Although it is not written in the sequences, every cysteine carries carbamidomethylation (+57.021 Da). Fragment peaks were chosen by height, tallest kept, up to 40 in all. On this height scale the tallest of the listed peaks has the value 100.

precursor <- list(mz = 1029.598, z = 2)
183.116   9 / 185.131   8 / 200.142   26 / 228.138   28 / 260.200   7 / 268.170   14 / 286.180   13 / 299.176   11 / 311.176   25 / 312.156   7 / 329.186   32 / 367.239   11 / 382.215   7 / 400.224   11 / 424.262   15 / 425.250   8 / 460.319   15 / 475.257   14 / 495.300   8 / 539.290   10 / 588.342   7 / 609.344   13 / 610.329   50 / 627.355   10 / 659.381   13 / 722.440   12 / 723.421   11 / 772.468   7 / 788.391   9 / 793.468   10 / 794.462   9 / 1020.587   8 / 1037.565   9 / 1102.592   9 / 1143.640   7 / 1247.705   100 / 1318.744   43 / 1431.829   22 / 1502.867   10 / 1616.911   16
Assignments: 200.142 a2 | 228.138 b2 | 260.200 y2 | 268.170 int. PLG | 299.176 int. INA | 311.176 b3-H2O | 312.156 b3-NH3 | 329.186 b3 | 400.224 int. TINA | 424.262 b4-H2O | 425.250 b4-NH3 | 460.319 y4 | 539.290 b5-NH3 | 609.344 b6-H2O | 610.329 b6-NH3 | 627.355 b6 | 723.421 b7-NH3 | 793.468 b8-H2O | 1020.587 parent-H2O^2+ | 1037.565 y9 | 1247.705 y11 | 1318.744 y12 | 1431.829 y13 | 1502.867 y14 | 1616.911 y15
Rank 1: QVTINALAPLGEEYVSILK
Confidence: 0.99
Modifications: none
Calculated mass: 2057.1409 Da
Explained intensity: 78%
Backbone bonds with an ion: 10 of 18
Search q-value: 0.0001
Protein: Oligopeptidase F (pepF, A0A1D2KUE0)
Position in protein: 325-343
Species: Brochothrix thermosphacta
Probable co-eluting peptide: AITVNSSELEEIIALAQEK (2+), giving 185.131 b2 | 286.180 b3 | 475.257 y4 | 588.342 y5 | 659.381 y6 | 772.468 y7 | 1143.640 y10

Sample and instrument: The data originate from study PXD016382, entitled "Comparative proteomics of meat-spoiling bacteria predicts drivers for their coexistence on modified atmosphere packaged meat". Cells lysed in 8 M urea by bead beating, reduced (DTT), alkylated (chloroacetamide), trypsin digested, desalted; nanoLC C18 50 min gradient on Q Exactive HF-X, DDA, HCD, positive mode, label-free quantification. The sample: material: bacterial cells; medium: meat simulation medium; time: exponential growth phase. Peptides were produced with trypsin as the protease. Acquired on Q Exactive HF-X with HCD.